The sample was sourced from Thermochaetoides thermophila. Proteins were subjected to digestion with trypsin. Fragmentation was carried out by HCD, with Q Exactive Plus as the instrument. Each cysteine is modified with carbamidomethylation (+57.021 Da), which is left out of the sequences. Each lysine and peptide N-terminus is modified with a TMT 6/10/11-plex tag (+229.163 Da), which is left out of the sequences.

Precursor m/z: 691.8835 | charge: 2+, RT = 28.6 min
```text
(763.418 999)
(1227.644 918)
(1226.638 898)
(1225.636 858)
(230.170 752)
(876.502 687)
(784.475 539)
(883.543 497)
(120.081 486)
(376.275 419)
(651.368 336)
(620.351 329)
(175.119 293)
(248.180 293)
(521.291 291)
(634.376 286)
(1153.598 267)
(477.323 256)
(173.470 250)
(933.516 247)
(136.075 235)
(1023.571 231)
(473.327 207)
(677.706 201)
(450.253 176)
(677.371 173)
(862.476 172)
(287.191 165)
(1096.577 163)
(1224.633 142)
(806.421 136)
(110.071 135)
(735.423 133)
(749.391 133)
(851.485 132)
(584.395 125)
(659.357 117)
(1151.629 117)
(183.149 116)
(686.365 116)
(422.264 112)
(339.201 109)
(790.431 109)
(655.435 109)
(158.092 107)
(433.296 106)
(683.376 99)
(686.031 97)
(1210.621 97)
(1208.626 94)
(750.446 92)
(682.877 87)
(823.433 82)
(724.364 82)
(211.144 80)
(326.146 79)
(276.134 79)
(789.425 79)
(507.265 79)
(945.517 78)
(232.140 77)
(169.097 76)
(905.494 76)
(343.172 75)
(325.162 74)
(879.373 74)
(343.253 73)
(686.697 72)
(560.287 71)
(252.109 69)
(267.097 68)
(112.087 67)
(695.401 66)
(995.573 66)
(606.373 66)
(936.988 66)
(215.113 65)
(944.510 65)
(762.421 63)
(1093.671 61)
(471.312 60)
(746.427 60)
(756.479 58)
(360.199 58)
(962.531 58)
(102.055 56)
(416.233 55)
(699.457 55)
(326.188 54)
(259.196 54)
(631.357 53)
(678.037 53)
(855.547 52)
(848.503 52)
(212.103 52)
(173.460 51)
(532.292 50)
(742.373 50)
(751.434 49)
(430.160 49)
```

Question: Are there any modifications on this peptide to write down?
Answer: No modification to report.

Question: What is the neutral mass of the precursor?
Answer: Evaluating 2 × (m/z − 1.00728) gives 1381.752 Da.

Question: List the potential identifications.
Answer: GYALELFQGR
Confidence: near certain
Next best: none found

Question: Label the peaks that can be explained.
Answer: {"E immonium": 102.055, "R-NH3 immonium": 112.087, "F immonium": 120.081, "Y immonium": 136.075, "y1-NH3+": 158.092, "y1+": 175.119, "y2-NH3+": 215.113, "whole tag": 230.170, "y2+": 232.140, "a1+": 259.196, "b1+": 287.191, "y3-NH3+": 343.172, "y3+": 360.199, "a2+": 422.264, "b2+": 450.253, "y4+": 507.265, "b3+": 521.291, "y5+": 620.351, "b4+": 634.376, "p-H2O++": 682.877, "p-NH3++": 683.376, "a5+": 735.423, "y6+": 749.391, "b5+": 763.418, "a6+": 848.503, "y7+": 862.476, "b6+": 876.502, "y8+": 933.516, "a7+": 995.573, "b7+": 1023.571, "y9+": 1096.577, "b8+": 1151.629}

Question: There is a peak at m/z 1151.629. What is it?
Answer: m/z 1151.629 is labelled b8+, which refers to the first 8 residues (GYALELFQ), charge 1+.

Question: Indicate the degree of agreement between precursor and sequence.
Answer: Theoretical m/z 691.8851; mass error -2.3 ppm.

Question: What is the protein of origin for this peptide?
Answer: homogentisate 1,2-dioxygenase (CTHT_0044520, G0S946, Chaetomium thermophilum), residues 212 to 221.

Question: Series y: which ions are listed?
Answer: y1, y2, y3, y4, y5, y6, y7, y8 and y9.